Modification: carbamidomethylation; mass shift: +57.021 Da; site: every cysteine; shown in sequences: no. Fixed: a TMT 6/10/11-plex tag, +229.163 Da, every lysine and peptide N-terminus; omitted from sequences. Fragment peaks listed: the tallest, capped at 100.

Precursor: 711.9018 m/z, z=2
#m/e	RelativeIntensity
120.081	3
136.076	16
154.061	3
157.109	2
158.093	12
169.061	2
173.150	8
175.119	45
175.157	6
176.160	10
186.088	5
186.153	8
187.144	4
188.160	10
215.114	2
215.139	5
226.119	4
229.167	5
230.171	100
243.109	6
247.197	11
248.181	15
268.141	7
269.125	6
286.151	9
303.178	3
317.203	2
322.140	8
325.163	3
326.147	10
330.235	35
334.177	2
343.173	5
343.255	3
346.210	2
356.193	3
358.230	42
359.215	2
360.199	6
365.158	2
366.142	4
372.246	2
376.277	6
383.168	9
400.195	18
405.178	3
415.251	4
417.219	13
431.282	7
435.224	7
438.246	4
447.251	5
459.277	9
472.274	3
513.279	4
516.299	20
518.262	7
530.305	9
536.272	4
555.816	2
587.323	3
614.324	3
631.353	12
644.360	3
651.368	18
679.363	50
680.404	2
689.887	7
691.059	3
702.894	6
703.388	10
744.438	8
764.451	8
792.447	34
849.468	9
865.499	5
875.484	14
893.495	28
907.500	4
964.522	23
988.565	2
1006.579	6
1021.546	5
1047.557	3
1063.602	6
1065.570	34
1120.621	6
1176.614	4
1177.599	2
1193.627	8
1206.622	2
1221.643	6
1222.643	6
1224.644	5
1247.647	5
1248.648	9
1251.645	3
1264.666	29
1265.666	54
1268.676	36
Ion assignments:
| m/z | ion |
|---|---|
| 136.076 | Imm-Y |
| 157.109 | y1-H2O |
| 158.093 | y1-NH3 |
| 175.119 | y1 |
| 186.088 | int(GQ) |
| 187.144 | int(LT-CO) |
| 215.139 | int(LT) |
| 230.171 | cleaved tag |
| 243.109 | int(GGQ) |
| 286.151 | y2-NH3 |
| 303.178 | y2 |
| 322.140 | int(TGY) |
| 330.235 | a1 |
| 334.177 | int(GYL) |
| 343.173 | y3-NH3 |
| 356.193 | int(IGGQ) |
| 358.230 | b1 |
| 360.199 | y3 |
| 400.195 | y4-NH3 |
| 417.219 | y4 |
| 431.282 | a2 |
| 435.224 | int(TGYL) |
| 459.277 | b2 |
| 513.279 | y5-NH3 |
| 516.299 | b3 |
| 530.305 | y5 |
| 614.324 | y6-NH3 |
| 631.353 | y6 |
| 651.368 | a4 |
| 679.363 | b4 |
| 702.894 | prec-H2O^2 |
| 703.388 | prec-NH3^2 |
| 744.438 | y7 |
| 764.451 | a5 |
| 792.447 | b5 |
| 865.499 | a6 |
| 875.484 | b6-H2O |
| 893.495 | b6 |
| 907.500 | y8 |
| 964.522 | y9 |
| 988.565 | b7-H2O |
| 1006.579 | b7 |
| 1047.557 | y10-H2O |
| 1063.602 | b8 |
| 1065.570 | y10 |
| 1120.621 | b9 |
Interpretation: QTGYLTIGGQR
Match confidence: 0.99
Modifications: only the fixed ones
Formula: C59[13C]4H104N17[15N]O19
Error: +4.3 ppm
Share of listed intensity explained: 64%
Backbone bonds with an ion: 10 of 10
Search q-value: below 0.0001
Protein's organism: Mus musculus
Precursor neutral mass: 1421.789 Da
Order taken from the database: none

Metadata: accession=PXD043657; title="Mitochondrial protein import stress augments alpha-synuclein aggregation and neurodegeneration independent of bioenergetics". Source species: Mus musculus. Enzymatic digestion was performed using trypsin. The instrument used was Orbitrap Fusion Lumos.